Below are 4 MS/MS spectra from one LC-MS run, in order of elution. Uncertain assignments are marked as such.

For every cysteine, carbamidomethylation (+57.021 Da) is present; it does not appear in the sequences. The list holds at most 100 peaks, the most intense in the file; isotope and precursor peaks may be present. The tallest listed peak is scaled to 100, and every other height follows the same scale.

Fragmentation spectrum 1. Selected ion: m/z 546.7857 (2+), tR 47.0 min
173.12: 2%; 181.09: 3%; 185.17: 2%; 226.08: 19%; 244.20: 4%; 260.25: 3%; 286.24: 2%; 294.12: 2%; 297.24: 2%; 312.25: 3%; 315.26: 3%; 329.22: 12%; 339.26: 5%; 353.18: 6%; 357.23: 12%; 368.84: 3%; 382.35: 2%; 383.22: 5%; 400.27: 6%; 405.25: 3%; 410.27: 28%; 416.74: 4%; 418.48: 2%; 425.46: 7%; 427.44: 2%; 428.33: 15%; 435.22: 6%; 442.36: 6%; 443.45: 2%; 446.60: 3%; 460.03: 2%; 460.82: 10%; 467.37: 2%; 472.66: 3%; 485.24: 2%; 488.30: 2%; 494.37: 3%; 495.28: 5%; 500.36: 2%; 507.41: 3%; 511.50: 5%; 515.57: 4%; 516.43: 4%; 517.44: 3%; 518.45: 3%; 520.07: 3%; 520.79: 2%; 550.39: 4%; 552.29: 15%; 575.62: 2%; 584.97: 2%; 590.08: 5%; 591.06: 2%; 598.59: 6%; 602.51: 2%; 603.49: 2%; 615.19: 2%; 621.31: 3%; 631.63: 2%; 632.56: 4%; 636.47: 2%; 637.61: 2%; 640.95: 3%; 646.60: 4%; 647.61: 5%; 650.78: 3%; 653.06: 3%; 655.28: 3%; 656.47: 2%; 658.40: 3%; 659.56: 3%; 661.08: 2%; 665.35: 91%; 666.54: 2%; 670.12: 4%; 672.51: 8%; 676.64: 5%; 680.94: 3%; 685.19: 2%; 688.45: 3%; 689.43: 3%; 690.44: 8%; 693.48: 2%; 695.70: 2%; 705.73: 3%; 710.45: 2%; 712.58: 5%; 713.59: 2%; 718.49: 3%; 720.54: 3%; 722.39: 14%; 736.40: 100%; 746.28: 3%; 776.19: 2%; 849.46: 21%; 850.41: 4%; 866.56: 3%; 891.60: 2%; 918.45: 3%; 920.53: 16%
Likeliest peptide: ATALAN[Deamidated]DFLR, confident
Fragment annotation:
173.12,b2
226.08,b3-H2O
244.20,b3
329.22,a4
339.26,b4-H2O
357.23,b4
410.27,b5-H2O
428.33,b5
435.22,y3
460.82,y8 2+
550.39,y4
658.40,b7
665.35,y5
666.54,y5 13C
736.40,y6
849.46,y7
850.41,y7 13C
918.45,b9
920.53,y8

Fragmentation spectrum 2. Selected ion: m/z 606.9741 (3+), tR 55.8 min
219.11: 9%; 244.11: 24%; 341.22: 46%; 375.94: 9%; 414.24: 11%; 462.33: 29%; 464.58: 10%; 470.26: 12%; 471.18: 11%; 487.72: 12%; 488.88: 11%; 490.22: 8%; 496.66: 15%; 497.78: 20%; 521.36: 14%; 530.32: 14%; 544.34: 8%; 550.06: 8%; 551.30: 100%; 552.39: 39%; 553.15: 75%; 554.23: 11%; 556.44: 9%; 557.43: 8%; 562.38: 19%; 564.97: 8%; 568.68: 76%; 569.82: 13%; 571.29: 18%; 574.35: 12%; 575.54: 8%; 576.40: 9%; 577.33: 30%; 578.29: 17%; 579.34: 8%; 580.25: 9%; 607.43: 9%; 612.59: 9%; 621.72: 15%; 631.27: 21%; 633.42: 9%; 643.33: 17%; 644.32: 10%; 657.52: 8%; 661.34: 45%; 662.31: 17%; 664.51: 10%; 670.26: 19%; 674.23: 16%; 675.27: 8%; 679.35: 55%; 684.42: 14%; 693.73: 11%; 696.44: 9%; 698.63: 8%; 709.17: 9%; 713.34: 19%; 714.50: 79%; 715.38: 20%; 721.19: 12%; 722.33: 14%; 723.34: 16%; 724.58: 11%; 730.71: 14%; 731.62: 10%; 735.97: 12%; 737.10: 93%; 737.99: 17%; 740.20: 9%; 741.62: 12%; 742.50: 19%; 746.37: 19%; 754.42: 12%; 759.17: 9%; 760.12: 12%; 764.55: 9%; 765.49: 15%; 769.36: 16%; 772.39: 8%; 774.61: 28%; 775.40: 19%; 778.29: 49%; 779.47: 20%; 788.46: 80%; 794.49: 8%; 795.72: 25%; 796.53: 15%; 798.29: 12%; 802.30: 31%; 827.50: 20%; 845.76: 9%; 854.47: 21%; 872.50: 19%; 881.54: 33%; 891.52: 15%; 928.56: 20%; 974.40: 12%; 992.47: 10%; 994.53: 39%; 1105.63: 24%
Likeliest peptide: DRGSSAGFLTLHN[Deamidated]AFPK, confident
Fragment annotation:
244.11,y2 or a2
462.33,y4
521.36,y9 2+
544.34,b11-H2O 2+
553.15,b11 2+
568.68,y16 3+
574.35,b6
577.33,y5
631.27,b7
679.35,b13 2+
714.50,y6
715.38,y6 13C
774.61,y15 2+
778.29,b8
779.47,b8 13C
788.46,b15 2+
827.50,y7
891.52,b9
928.56,y8
992.47,b10
1105.63,b11

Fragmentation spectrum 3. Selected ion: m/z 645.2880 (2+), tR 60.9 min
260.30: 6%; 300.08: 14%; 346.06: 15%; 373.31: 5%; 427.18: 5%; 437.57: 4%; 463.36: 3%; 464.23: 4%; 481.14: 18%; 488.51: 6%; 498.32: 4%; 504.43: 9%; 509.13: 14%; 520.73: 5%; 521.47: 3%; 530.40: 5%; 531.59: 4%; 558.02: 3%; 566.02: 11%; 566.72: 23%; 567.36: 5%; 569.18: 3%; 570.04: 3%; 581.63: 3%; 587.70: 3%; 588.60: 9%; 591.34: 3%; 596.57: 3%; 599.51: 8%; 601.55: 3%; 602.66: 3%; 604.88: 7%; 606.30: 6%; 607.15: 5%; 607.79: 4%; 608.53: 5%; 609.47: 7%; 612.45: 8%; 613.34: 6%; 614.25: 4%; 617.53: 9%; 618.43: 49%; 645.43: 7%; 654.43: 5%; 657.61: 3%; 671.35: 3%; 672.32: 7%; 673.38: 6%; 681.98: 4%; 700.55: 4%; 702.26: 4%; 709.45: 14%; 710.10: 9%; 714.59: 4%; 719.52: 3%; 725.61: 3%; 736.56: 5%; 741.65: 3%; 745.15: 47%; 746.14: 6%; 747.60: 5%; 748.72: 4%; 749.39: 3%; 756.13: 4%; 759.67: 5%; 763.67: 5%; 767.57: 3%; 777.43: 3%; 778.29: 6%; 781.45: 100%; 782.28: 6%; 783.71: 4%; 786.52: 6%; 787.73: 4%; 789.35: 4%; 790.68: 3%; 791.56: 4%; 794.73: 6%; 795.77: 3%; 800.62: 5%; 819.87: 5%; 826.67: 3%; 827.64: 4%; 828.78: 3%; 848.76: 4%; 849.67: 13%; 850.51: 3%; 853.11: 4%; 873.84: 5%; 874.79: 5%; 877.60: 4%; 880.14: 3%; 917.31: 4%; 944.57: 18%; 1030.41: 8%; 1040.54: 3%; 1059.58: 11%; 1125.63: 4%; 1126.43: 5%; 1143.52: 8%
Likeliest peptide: DS[Formyl]DYYNMLLK, possible; or [Formyl]-DSDYYNMLLK, possible
Positional isomers that this scan does not fully resolve.
Fragment annotation under the best match:
260.30,y2
346.06,b3
373.31,y3
481.14,a4
504.43,y4
509.13,b4
618.43,y5
672.32,b5
781.45,y6
782.28,y6 13C
917.31,b7
944.57,y7
1030.41,b8
1059.58,y8
1143.52,b9

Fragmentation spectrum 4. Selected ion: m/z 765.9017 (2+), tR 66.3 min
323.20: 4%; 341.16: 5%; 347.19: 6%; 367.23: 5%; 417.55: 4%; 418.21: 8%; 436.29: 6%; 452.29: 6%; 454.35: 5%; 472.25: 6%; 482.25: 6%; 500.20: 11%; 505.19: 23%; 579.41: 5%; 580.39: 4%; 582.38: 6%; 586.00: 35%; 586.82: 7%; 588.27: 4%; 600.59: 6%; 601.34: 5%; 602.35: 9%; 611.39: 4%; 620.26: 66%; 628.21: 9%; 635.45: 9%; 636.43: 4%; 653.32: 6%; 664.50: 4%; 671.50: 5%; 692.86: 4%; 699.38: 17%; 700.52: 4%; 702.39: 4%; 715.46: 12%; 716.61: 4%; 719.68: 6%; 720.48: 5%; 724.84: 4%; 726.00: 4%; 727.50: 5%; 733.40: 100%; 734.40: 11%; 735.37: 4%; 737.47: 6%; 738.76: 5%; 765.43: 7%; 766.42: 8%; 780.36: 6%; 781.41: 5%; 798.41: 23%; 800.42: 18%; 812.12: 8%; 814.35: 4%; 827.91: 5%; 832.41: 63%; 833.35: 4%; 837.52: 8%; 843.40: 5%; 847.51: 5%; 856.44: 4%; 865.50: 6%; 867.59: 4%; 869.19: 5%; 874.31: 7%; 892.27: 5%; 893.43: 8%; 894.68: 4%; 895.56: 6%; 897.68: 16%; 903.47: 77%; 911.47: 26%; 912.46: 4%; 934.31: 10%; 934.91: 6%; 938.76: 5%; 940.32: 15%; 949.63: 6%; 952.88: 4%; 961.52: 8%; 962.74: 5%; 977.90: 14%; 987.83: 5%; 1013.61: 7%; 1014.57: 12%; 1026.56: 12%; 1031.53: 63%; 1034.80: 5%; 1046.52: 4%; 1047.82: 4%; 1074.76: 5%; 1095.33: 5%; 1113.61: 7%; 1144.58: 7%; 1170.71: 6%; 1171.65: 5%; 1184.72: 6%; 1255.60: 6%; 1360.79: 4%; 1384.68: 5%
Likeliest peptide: GLS[Formyl]TLQAVLDSAAEK, possible; or GLST[Formyl]LQAVLDSAAEK, unlikely; or [Formyl]-GLSTLQAVLDSAAEK, unlikely
Positional isomers that this scan does not fully resolve.
Fragment annotation under the best match:
347.19,y3
418.21,y4
472.25,a5
482.25,b5-H2O
500.20,b5
505.19,y5
602.35,y6-H2O
620.26,y6
628.21,b6
699.38,b7
700.52,b7 13C
733.40,y7
734.40,y7 13C
780.36,b8-H2O
798.41,b8
814.35,y8-H2O
832.41,y8
833.35,y8 13C
893.43,b9-H2O
903.47,y9
911.47,b9
912.46,b9 13C
1014.57,y10-NH3
1026.56,b10
1031.53,y10
1113.61,b11
1144.58,y11
1184.72,b12
1255.60,b13
1384.68,b14

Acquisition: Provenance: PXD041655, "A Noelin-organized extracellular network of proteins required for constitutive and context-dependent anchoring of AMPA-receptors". Species listed for the study: Mus musculus and Rattus norvegicus. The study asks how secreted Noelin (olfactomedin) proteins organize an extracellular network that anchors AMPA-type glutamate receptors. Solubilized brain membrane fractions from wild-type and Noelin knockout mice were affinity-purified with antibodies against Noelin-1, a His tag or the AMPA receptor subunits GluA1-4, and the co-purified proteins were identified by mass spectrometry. Sample conditions: method: Orbitrap Elite, nanoLC-MS/MS, CID top-10, positive; genotype: wild type; treatment: affinity purification with anti-GluA1-4 antibody mix. Protease used: trypsin. Precursor fragmentation: CID. Fragment masses are of low resolution, good to about 0.5 m/z.